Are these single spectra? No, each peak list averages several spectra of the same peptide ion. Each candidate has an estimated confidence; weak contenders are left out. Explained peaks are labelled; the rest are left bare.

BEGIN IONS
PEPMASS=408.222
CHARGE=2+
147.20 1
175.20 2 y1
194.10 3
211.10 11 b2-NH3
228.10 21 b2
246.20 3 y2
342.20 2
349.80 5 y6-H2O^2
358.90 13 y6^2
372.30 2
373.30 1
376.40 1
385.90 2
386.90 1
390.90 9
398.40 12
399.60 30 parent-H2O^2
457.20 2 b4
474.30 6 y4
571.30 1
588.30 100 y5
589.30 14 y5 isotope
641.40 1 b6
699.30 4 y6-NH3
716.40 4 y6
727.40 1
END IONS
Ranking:
- VQNDLAR (prob. 99%)
Formula: C33H58N12O12
From protein: Fatty acid synthase subunit alpha (fas2, Q10289)
Taxon: Schizosaccharomyces pombe

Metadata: Taxon: Schizosaccharomyces pombe. Fragmentation was carried out by CID. Fragment masses are of low resolution, good to about 0.5 m/z.